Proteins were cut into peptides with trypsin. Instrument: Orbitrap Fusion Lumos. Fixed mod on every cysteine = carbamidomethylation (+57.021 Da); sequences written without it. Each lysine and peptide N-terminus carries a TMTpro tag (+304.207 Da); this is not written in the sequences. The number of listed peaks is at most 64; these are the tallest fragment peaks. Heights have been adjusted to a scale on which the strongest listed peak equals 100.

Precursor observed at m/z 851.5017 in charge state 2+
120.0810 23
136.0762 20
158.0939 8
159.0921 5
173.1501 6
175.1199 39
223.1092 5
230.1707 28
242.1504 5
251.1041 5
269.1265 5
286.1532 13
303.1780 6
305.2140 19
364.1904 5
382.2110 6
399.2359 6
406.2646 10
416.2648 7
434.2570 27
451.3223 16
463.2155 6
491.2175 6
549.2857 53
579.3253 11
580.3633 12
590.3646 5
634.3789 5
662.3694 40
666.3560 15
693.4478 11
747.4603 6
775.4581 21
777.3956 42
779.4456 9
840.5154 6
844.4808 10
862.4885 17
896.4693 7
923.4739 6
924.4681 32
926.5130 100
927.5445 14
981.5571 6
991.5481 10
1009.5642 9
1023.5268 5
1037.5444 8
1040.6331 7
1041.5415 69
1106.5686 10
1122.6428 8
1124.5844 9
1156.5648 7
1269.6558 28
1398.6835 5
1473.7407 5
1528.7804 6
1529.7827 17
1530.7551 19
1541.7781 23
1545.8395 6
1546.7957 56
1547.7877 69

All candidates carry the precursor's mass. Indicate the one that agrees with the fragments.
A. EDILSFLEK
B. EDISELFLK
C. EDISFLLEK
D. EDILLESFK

The answer is EDILSFLEK, option A. Matched b and y ions per candidate: 13 for A, 5 for B, 10 for C and 7 for D.

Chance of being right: 99%
Assigned peaks: 549.2857 b2, 662.3694 b3, 434.2570 b1, 120.0810 Imm-F, 775.4581 b4, 305.2140 cleaved tag, 862.4885 b5, 451.3223 y1, 927.5445 y5, 580.3633 y2, 693.4478 y3, 991.5481 b6-18, 844.4808 b5-18, 406.2646 a1, 1009.5642 b6, 1122.6428 b7, 1040.6331 y6, 981.5571 a6, 840.5154 y4, 747.4603 a4, 634.3789 a3